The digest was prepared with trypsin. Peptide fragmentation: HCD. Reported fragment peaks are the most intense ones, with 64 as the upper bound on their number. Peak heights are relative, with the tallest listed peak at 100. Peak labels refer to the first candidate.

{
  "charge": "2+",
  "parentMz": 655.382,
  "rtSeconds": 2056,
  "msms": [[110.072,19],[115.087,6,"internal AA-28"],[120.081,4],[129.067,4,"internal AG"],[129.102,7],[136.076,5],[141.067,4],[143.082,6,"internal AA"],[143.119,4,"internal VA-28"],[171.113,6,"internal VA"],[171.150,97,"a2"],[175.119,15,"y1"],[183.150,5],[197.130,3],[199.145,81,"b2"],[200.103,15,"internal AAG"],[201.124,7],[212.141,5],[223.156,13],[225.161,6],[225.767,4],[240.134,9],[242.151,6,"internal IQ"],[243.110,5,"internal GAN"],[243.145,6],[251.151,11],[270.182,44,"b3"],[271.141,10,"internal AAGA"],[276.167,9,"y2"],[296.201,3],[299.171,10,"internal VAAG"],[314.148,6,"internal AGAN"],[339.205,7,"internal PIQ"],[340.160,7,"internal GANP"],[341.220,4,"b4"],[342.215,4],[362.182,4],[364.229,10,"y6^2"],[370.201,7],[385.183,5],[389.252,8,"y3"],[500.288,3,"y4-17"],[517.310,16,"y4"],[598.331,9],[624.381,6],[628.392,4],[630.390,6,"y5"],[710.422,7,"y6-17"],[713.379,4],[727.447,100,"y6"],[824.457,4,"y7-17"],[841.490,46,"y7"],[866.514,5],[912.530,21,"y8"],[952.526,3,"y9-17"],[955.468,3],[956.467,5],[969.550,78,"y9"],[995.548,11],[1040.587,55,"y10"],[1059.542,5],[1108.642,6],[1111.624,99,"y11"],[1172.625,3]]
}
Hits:
1. VVAAGANPIQITR (99%)
PTMs: none | Elemental formula: C57H100N18O17 | Calculated monoisotopic mass: 1308.7514 Da | Share of listed intensity explained: 81% | Backbone bonds with an ion: 11 of 12 | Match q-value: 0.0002